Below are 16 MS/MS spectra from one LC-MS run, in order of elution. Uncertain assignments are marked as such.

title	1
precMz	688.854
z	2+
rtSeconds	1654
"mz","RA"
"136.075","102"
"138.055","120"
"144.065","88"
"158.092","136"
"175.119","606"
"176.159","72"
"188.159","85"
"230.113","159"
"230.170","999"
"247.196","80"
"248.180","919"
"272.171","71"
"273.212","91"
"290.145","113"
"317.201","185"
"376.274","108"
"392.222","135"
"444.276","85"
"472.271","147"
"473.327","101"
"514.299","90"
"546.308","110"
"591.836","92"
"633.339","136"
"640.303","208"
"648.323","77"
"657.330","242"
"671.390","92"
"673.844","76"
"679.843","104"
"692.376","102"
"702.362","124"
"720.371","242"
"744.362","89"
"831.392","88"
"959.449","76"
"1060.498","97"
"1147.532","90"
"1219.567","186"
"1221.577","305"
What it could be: {"(tmt)-STQSSPPSNSR": 0.90}
Annotated peaks:
158.092,y(1)-NH3
175.119,y(1)
230.170,intact tag
317.201,b(1)
546.308,b(3)
633.339,b(4)
640.303,y(6)-NH3
657.330,y(6)
679.843,p-H2O++
692.376,a(5)
702.362,b(5)-H2O
720.371,b(5)
744.362,y(7)
831.392,y(8)
959.449,y(9)
1060.498,y(10)

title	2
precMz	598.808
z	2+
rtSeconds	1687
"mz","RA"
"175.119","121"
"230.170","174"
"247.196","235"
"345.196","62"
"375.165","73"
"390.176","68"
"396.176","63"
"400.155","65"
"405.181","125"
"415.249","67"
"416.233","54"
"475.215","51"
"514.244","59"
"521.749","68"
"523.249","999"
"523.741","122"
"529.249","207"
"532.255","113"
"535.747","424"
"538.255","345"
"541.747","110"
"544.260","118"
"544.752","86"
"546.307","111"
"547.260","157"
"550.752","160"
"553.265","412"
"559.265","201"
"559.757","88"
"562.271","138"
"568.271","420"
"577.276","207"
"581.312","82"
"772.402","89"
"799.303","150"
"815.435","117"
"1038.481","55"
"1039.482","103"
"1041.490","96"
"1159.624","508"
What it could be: {"(tmt)-GSATPEYSR": 0.65}
Annotated peaks:
175.119,y(1)
230.170,intact tag
546.307,b(4)
772.402,b(6)

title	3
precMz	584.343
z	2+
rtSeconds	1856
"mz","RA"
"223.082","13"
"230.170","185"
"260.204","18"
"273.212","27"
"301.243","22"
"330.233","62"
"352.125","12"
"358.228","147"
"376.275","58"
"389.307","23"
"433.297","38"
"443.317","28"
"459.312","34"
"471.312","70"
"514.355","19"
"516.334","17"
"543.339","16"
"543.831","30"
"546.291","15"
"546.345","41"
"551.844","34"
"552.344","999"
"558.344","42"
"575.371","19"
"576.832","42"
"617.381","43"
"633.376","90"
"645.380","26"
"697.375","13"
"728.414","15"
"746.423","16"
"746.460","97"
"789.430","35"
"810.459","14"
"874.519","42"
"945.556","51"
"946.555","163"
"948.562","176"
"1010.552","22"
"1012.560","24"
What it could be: {"(tmt)-VAASSM(ox)K(tmt)": 0.60}
Annotated peaks:
230.170,intact tag
301.243,a(1)
376.275,y(1)
443.317,a(3)
459.312,y(2)-CH4SO
471.312,b(3)
546.345,y(3)-CH4SO
552.344,p-CH4SO++
558.344,b(4)
617.381,a(5)
633.376,y(4)-CH4SO
645.380,b(5)
697.375,y(4)
728.414,b(6)-CH4SO

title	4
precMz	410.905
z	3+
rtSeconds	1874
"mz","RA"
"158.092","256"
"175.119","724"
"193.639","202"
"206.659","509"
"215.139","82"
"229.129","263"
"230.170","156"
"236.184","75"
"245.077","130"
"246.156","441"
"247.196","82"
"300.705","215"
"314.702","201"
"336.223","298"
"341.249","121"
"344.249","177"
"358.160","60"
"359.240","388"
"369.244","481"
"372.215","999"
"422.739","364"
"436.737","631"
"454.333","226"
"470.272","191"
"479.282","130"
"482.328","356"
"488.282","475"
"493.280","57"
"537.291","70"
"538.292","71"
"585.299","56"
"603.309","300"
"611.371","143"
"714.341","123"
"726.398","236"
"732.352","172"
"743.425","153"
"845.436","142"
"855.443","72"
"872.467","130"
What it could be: {"(tmt)-RLEDIEAR": 0.65, "(tmt)-RLDEEIAR": 0.05}
Annotated peaks for the leading candidate:
158.092,y(1)-NH3
175.119,y(1)
193.639,b(1)++
229.129,y(2)-NH3
230.170,intact tag
245.077,int(ED)
246.156,y(2)
314.702,b(3)++
358.160,int(LED)
372.215,b(4)++
470.272,y(4)-H2O
482.328,b(2)-NH3
488.282,y(4)
493.280,b(6)++
585.299,y(5)-H2O
603.309,y(5)
611.371,b(3)-NH3
714.341,y(6)-H2O
726.398,b(4)-NH3
732.352,y(6)
743.425,b(4)
845.436,y(7)

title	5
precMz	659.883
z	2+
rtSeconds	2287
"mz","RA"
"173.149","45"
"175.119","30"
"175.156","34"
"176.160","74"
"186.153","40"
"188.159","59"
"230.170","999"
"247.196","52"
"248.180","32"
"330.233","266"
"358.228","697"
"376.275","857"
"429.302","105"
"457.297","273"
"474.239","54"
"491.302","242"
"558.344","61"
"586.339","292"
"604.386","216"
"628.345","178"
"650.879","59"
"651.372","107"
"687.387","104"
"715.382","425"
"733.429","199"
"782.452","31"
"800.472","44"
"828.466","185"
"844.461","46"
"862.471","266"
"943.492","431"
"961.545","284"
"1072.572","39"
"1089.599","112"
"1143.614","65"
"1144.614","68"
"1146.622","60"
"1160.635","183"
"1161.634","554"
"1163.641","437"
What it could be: {"(tmt)-QVEEIDK(tmt)": 0.90}
Annotated peaks:
230.170,intact tag
330.233,a(1)
358.228,b(1)
376.275,y(1)
429.302,a(2)
457.297,b(2)
491.302,y(2)
558.344,a(3)
586.339,b(3)
604.386,y(3)
650.879,p-H2O++
651.372,p-NH3++
687.387,a(4)
715.382,b(4)
733.429,y(4)
800.472,a(5)
828.466,b(5)
844.461,y(5)-H2O
862.471,y(5)
943.492,b(6)
961.545,y(6)

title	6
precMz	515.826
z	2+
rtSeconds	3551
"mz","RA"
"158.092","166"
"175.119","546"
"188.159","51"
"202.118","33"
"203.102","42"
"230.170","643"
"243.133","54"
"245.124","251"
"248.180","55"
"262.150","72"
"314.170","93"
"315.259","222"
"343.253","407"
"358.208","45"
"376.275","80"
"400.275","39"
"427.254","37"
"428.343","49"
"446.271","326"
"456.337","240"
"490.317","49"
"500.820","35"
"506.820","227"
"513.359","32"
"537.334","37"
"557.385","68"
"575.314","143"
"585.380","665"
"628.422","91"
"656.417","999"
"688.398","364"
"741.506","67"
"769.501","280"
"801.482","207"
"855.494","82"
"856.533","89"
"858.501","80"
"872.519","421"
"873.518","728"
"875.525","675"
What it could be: {"(tmt)-LIEAISR": 0.70, "(tmt)-LLEALSR": 0.25}
These differ only by I and L, which have the same mass.
Annotated peaks for the leading candidate:
158.092,y(1)-NH3
175.119,y(1)
230.170,intact tag
243.133,int(IE)
245.124,y(2)-NH3
262.150,y(2)
314.170,int(IEA)
315.259,a(1)
343.253,b(1)
358.208,y(3)-NH3
427.254,int(IEAI)
428.343,a(2)
446.271,y(4)
456.337,b(2)
506.820,p-H2O++
557.385,a(3)
575.314,y(5)
585.380,b(3)
628.422,a(4)
656.417,b(4)
688.398,y(6)
741.506,a(5)
769.501,b(5)
856.533,b(6)

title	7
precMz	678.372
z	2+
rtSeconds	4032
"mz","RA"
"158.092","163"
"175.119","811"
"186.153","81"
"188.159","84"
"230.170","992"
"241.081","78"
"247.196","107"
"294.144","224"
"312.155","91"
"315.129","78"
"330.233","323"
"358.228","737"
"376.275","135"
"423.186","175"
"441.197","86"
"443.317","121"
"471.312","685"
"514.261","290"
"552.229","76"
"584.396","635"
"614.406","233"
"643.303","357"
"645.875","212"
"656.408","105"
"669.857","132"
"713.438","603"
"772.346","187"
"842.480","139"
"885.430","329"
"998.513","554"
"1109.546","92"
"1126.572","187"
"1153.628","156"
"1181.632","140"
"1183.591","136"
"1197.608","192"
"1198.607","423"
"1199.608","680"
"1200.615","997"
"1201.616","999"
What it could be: {"[+229.1629]-LQLEEVCHR": 0.25, "[+229.1629]-QLLEEVCHR": 0.10}
The order of two neighbouring residues is in doubt.
Annotated peaks for the leading candidate:
158.092,y(1)-NH3
175.119,y(1)
230.170,intact tag
443.317,a(2)
471.312,b(2)
514.261,y(4)
584.396,b(3)
643.303,y(5)
669.857,p-NH3++
713.438,b(4)
772.346,y(6)
842.480,b(5)
885.430,y(7)
1153.628,a(8)
1181.632,b(8)

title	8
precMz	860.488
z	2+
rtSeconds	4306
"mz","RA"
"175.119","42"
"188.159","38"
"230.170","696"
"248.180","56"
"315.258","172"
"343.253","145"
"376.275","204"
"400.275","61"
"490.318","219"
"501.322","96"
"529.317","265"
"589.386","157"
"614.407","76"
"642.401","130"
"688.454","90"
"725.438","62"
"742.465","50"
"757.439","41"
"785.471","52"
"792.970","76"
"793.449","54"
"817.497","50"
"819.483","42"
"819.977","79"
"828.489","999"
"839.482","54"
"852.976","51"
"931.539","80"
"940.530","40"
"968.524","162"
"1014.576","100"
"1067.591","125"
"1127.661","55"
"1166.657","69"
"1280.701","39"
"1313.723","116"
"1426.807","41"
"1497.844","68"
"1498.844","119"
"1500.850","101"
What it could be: {"(tmt)-IGELM(ox)NEVVNK(tmt)": 0.99}
Annotated peaks:
230.170,intact tag
315.258,a(1)
343.253,b(1)
376.275,y(1)
400.275,b(2)
490.318,y(2)
501.322,a(3)
529.317,b(3)
589.386,y(3)
614.407,a(4)
642.401,b(4)
688.454,y(4)
725.438,b(5)-CH4SO
817.497,y(5)
828.489,p-CH4SO++
839.482,b(6)-CH4SO
931.539,y(6)
968.524,b(7)-CH4SO
1014.576,y(7)-CH4SO
1067.591,b(8)-CH4SO
1127.661,y(8)-CH4SO
1166.657,b(9)-CH4SO
1280.701,b(10)-CH4SO
1313.723,y(10)-CH4SO

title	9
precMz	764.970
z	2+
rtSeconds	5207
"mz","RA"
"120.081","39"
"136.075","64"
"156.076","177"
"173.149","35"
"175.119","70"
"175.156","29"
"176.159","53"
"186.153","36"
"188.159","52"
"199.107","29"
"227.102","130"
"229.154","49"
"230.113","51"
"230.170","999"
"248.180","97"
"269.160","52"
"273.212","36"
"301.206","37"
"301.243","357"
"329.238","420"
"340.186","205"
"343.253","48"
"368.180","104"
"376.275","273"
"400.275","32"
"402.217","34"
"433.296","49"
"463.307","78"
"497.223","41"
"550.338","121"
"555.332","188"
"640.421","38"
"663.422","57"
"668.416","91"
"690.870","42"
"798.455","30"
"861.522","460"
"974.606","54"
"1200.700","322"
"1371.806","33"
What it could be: {"(tmt)-VPEIPTLSSK(tmt)": 0.98}
Annotated peaks:
199.107,int(PT)
227.102,int(PE)
230.170,intact tag
301.243,a(1)
329.238,b(1)
340.186,int(PEI)
376.275,y(1)
463.307,y(2)
550.338,y(3)
555.332,b(3)
640.421,a(4)
663.422,y(4)
668.416,b(4)
861.522,y(6)
974.606,y(7)
1200.700,y(9)

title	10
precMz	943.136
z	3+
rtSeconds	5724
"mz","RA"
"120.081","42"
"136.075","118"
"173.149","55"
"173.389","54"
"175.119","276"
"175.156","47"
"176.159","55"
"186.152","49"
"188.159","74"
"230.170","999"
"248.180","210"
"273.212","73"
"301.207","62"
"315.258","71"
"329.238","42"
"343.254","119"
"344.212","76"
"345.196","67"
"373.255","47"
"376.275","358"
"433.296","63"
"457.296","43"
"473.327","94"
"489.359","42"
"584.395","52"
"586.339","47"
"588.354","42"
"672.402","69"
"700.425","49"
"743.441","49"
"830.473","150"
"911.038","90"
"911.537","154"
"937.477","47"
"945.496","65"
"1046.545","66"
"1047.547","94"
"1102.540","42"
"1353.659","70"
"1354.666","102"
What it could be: {"[+229.1629]-ACAILNGCQGQSVGSYTDSAGLEVVR": 0.90}
Annotated peaks:
136.075,imm Y
175.119,y(1)
230.170,intact tag
273.212,a(1)
301.207,b(1)
373.255,y(3)
672.402,y(6)
743.441,y(7)
830.473,y(8)
945.496,y(9)
1046.545,y(10)
1353.659,y(13)
1354.666,y(13) 13C

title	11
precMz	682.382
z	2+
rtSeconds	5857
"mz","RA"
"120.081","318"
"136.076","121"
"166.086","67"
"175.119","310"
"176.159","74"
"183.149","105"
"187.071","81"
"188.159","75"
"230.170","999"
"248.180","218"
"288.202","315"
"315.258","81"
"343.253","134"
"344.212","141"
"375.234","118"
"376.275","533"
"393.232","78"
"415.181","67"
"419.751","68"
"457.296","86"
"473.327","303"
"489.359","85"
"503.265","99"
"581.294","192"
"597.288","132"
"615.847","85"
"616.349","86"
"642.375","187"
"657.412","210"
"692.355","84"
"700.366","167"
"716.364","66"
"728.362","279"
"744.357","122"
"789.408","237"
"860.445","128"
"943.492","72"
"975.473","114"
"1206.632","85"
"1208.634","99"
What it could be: {"(tmt)-NYPEFVPLR": 0.40, "(tmt)-LNISSM(ox)PSLR isolated at M+1": 0.15}
Different peptides fit this precursor.
Annotated peaks for the leading candidate:
120.081,imm F
136.076,imm Y
175.119,y(1)
230.170,intact tag
288.202,y(2)
344.212,b(1)

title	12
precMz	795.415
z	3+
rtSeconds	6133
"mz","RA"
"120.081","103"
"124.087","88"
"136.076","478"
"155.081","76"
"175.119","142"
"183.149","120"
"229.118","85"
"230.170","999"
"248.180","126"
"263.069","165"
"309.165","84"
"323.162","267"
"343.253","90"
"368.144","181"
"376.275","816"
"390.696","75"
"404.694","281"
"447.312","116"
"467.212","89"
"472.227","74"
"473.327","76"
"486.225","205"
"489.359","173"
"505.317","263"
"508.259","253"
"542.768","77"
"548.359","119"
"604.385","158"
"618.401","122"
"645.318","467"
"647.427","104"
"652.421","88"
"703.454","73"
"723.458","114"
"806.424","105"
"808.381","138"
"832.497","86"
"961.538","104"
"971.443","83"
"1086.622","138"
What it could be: {"(tmt)-YDHYYLLADYDAYIK(tmt)": 0.95}
Annotated peaks:
136.076,imm Y
230.170,intact tag
323.162,b(3)++
376.275,y(1)
404.694,b(4)++
486.225,b(5)++
489.359,y(2)
508.259,b(2)
542.768,b(6)++
645.318,b(3)
652.421,y(3)
723.458,y(4)
808.381,b(4)
971.443,b(5)

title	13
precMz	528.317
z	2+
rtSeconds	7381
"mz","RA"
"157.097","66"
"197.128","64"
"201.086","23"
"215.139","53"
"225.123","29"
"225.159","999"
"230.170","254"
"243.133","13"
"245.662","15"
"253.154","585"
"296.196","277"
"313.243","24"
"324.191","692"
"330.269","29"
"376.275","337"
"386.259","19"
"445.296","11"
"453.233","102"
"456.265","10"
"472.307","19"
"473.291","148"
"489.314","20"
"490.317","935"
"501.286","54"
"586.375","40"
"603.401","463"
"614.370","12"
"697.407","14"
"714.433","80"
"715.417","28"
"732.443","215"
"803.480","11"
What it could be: unidentified

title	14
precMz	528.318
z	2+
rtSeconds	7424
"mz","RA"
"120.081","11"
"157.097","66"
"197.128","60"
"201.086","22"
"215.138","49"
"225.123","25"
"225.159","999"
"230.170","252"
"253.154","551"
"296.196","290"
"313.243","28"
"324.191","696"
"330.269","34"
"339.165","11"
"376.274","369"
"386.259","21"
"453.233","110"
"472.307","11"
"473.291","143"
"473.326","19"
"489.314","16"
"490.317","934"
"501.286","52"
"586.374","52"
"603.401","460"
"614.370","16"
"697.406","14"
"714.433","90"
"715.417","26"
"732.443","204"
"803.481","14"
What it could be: unidentified

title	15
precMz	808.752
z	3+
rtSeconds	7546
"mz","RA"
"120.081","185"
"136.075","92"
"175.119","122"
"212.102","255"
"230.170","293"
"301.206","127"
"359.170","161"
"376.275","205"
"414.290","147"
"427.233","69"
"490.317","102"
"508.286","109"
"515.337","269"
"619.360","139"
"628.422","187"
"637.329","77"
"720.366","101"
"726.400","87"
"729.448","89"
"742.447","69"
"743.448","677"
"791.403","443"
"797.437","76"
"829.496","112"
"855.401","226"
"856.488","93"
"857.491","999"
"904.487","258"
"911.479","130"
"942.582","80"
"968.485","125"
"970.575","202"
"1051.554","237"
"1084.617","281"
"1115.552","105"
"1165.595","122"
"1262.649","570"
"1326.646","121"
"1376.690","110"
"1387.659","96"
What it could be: {"(tmt)-FVSYANFNLDEYIENK(tmt)": 0.90}
Annotated peaks:
120.081,imm F
136.075,imm Y
230.170,intact tag
376.275,y(1)
490.317,y(2)
619.360,y(3)
726.400,b(4)
797.437,b(5)
911.479,b(6)

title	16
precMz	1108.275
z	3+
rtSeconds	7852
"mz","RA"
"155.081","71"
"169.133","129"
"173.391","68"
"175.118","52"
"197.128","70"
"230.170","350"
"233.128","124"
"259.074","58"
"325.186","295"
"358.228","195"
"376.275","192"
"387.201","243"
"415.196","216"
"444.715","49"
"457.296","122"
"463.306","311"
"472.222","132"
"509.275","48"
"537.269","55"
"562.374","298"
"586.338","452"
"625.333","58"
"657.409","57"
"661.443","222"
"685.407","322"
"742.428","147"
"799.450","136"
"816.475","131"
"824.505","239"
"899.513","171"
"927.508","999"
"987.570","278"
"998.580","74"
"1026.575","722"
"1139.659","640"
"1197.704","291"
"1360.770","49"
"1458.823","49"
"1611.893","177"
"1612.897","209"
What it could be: {"(tmt)-QVEVGGQVLPVQM(ox)TPGPYPIYYVVSK(tmt)": 0.99}
Annotated peaks:
155.081,int(PG)
169.133,int(PV-CO)
197.128,int(PV)
230.170,intact tag
325.186,int(PVQ)
358.228,b(1)
376.275,y(1)
415.196,int(PGPY)
457.296,b(2)
463.306,y(2)
472.222,int(PVQM(ox))
537.269,int(YPIY)
562.374,y(3)
586.338,b(3)
625.333,int(PGPYPI)
657.409,a(4)
661.443,y(4)
685.407,b(4)
742.428,b(5)
799.450,b(6)
824.505,y(5)
899.513,a(7)
927.508,b(7)
987.570,y(6)
998.580,a(8)
1026.575,b(8)
1139.659,b(9)
1197.704,y(8)
1360.770,y(9)
1611.893,y(12)
1612.897,y(12) 13C

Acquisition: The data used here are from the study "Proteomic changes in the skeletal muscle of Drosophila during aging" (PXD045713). The biological material was derived from Drosophila melanogaster. Conditions of this sample: run type: fraction series; strain: w1118; material: thorax (skeletal muscle), male; mixed conditions: age 1 week and 8 weeks; fraction: 1. Proteolysis was carried out with trypsin. MS instrument: Orbitrap Fusion | fragmentation: HCD.